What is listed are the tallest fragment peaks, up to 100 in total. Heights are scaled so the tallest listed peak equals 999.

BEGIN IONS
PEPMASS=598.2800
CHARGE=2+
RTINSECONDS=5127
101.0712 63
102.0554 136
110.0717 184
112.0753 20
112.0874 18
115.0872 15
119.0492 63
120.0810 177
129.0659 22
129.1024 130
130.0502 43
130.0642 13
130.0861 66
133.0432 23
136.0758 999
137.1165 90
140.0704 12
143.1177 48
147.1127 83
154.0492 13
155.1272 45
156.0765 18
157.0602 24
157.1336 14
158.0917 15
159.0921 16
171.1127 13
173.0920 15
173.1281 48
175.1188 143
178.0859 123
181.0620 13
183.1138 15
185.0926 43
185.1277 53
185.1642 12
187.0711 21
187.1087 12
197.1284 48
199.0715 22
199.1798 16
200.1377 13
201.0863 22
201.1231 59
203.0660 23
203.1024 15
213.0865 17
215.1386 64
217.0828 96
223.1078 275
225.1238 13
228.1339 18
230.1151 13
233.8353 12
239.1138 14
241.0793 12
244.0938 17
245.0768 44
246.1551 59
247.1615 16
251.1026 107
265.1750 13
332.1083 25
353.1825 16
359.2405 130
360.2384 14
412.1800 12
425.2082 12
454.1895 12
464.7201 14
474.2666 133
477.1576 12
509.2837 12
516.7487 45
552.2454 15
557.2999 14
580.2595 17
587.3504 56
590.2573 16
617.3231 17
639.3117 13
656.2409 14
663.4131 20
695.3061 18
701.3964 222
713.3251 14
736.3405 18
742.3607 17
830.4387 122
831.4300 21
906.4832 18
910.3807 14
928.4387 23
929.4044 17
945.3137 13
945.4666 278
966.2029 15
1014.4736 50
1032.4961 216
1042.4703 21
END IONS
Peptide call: YSN[+0.9840]ENLDLAR
Estimated probability: 99%
Alternative assignments: none in contention
Mods: deamidation on N3; Elemental formula: C50H78N14O20; Calculated monoisotopic mass: 1194.5517 Da; Precursor error: -5.2 ppm; Cleavages seen: 9 of 9; Source protein: Lon protease homolog, mitochondrial (LONP1, P36776); Measured neutral mass: 1194.545 Da; Residues the ladder does not order: none
Identified fragments: imm E (102.0554); imm R-NH3 (112.0874); imm Y (136.0758); internal-LA-CO (157.1336); y1-NH3 (158.0917); y1 (175.1188); internal-LA (185.1277); internal-NL-CO (200.1377); internal-SN[+0.9840] (203.0660); internal-N[+0.9840]E-CO (217.0828); a2 (223.1078); internal-NL (228.1339); internal-EN (244.0938); internal-N[+0.9840]E (245.0768); y2 (246.1551); b2 (251.1026); internal-SN[+0.9840]E (332.1083); y3 (359.2405); y8-NH3++ (464.7201); y4 (474.2666); b4-H2O (477.1576); y9++ (516.7487); y5 (587.3504); y6 (701.3964); y7 (830.4387); y8-NH3 (928.4387); y8 (945.4666); y9 (1032.4961)

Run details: The biological source of the sample is Homo sapiens. Conditions of this sample: material: formalin-fixed paraffin-embedded tumor tissue; clinical group: diffuse large B-cell lymphoma; mixed: patient tumor and super-SILAC cell line standard; extract: tryptic peptides, strong anion exchange fractionation. Enzymatic digestion was performed using trypsin. Fragmentation = HCD.